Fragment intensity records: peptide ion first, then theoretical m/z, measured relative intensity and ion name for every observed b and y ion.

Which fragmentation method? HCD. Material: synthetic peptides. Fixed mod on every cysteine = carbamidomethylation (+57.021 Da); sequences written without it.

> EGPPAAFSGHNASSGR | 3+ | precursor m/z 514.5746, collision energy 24
187.071 3 b2
364.675 4 y7²⁺
393.186 7 y8²⁺
406.204 12 y4
436.702 27 y9²⁺
477.242 4 y5
510.236 50 y10²⁺
545.755 96 y11²⁺
581.273 54 y12²⁺
591.284 5 y6
629.800 100 y13²⁺
678.326 14 y14²⁺
706.837 3 y15²⁺
785.365 1 y8
872.397 3 y9

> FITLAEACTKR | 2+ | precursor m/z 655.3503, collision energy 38
175.119 29 y1
261.160 41 b2
362.207 20 b3
404.262 3 y3
418.208 10 y7²⁺
525.274 5 y9²⁺
564.292 10 y4
635.329 47 y5
764.372 50 y6
835.409 100 y7
948.493 41 y8
1049.541 99 y9

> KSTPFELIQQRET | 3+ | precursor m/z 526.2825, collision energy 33
120.066 7 y1
216.134 2 b2
281.155 2 b5²⁺
317.182 6 b3
331.167 5 y5²⁺
345.676 6 b6²⁺
387.709 5 y6²⁺
402.219 3 b7²⁺
405.209 12 y3
414.235 8 b4
533.268 40 y4
561.303 11 b5
661.326 100 y5
664.870 1 b11²⁺
690.346 44 b6
729.391 2 b12²⁺
774.410 25 y6
803.430 37 b7
887.495 6 y7
916.514 4 b8
1016.537 2 y8

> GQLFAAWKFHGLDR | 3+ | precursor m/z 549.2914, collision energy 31
175.119 28 y1
186.087 97 b2
290.146 10 y2
299.171 26 b3
372.693 3 y6²⁺
403.230 6 y3
436.741 13 y7²⁺
446.240 1 b4
460.251 23 y4
517.277 2 b5
525.282 4 b9²⁺
529.780 29 y8²⁺
565.299 43 y9²⁺
597.310 25 y5
600.817 82 y10²⁺
674.352 100 y11²⁺
730.893 69 y12²⁺
744.379 39 y6
872.474 19 y7
1058.553 7 y8
1129.590 3 y9
1200.627 2 y10

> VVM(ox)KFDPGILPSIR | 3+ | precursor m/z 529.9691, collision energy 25
175.119 2 y1
199.144 7 b2
236.648 21 y4²⁺
293.190 12 y5²⁺
346.180 2 b3
368.689 2 b6²⁺
375.235 4 y3
426.769 8 y8²⁺
445.726 8 b8²⁺
472.288 100 y4
474.274 1 b4
502.268 22 b9²⁺
558.810 6 b10²⁺
585.372 29 y5
621.864 2 y11²⁺
695.382 21 y12²⁺
698.456 4 y6
736.370 8 b6
744.916 6 y13²⁺
755.477 3 y7
852.530 6 y8
890.444 29 b8
1003.528 36 b9
1116.612 4 b10